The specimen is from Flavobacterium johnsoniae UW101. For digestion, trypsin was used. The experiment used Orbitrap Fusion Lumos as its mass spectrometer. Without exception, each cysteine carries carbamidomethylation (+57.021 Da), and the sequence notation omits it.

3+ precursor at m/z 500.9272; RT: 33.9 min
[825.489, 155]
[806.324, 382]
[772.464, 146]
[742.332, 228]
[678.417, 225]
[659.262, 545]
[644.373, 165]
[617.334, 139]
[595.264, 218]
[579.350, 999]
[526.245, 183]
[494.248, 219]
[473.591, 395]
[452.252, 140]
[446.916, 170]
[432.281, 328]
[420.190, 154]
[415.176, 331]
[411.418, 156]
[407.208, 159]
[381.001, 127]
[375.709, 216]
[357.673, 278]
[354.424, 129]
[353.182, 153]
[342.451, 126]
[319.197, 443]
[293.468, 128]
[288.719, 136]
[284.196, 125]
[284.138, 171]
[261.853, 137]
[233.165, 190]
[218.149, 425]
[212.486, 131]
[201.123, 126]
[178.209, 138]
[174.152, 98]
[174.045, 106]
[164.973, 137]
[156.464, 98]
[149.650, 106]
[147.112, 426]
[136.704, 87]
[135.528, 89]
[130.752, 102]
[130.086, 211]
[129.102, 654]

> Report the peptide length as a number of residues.
Residues: 12.

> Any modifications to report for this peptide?
Yes. On the peptide: oxidation on M2 and oxidation on M5.

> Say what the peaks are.
y(1)-H2O 129.102; y(1)-NH3 130.086; y(1) 147.112; y(2)-NH3 201.123; y(2) 218.149; y(3) 319.197; b(3)-NH3 415.176; y(4) 432.281; b(8)-H2O^2 526.245; y(5) 579.350; b(5)-NH3 659.262; y(6) 678.417; b(6)-NH3 806.324; y(7) 825.489

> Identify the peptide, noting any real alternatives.
QM(ox)RPM(ox)FVFLTAK
Est. probability: 99%